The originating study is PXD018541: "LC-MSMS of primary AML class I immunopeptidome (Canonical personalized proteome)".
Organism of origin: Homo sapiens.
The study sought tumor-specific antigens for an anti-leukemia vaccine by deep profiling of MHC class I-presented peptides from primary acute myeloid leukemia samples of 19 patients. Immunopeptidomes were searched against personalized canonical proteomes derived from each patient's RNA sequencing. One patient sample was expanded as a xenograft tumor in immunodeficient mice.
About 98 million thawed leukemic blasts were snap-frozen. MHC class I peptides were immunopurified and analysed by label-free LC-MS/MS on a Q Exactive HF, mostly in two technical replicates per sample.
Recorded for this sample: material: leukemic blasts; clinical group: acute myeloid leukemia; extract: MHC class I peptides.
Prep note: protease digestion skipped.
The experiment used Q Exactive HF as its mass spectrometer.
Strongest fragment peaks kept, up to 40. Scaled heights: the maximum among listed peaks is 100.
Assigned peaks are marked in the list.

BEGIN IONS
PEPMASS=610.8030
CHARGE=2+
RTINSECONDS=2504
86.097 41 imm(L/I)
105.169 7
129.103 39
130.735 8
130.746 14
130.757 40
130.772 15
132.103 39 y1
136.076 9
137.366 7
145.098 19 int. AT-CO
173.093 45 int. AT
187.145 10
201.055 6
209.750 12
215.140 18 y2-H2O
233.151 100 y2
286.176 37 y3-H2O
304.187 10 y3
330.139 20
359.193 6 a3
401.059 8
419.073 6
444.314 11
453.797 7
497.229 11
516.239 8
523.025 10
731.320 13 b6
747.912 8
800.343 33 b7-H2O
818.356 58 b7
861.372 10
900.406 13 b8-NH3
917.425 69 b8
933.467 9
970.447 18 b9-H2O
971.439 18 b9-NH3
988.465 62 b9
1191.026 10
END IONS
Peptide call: KEEETNSVATL
Confidence in the match: very strong
Modifications: none
Chemical formula: C50H85N13O22
Matched intensity: 68%
Bond coverage: 5 of 10
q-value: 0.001
Protein: TLR adapter interacting with SLC15A4 on the lysosome (TASL, Q9HAI6)
Protein positions: 31-41
Order taken from the database: K1-N6